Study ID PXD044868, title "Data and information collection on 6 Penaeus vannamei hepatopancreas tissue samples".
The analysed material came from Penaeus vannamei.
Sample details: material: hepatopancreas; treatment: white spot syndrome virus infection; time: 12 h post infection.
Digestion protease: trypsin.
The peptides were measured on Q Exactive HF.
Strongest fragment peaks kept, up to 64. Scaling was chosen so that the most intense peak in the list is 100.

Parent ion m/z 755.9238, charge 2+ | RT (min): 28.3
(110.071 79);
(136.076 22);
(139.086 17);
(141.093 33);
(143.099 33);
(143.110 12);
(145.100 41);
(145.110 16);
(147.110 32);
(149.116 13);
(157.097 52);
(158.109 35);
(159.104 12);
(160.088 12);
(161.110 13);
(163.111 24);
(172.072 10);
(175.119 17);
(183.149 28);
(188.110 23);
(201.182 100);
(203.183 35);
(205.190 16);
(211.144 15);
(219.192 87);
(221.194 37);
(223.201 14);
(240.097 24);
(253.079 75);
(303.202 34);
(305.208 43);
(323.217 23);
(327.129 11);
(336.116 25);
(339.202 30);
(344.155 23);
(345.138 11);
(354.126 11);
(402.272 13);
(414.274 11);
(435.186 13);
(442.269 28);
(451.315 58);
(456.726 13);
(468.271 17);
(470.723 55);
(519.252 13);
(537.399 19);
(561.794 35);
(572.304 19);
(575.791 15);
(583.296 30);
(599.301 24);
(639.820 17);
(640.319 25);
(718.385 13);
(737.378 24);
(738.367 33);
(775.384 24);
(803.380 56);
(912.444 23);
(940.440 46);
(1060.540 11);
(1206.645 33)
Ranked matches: {"(+304.21)-HFELGGDK(+304.21)": 0.90}
Modified residues: an iTRAQ 8-plex tag on the N-terminus and an iTRAQ 8-plex tag on K8; Calculated monoisotopic mass: 1509.8401 Da; Precursor error: -4.7 ppm; Matched intensity: 11%; Backbone bonds with an ion: 3 of 7; From protein: Ribosomal protein L44 (C7M84_021986, A0A3R7QNJ5); Species: Penaeus vannamei; Order not shown by the fragments: F2-E3, L4-D7
Marked peaks: 451.315 = y1, 442.269 = b1, 718.385 = b3, 1060.540 = b7, 414.274 = a1, 110.071 = Imm-H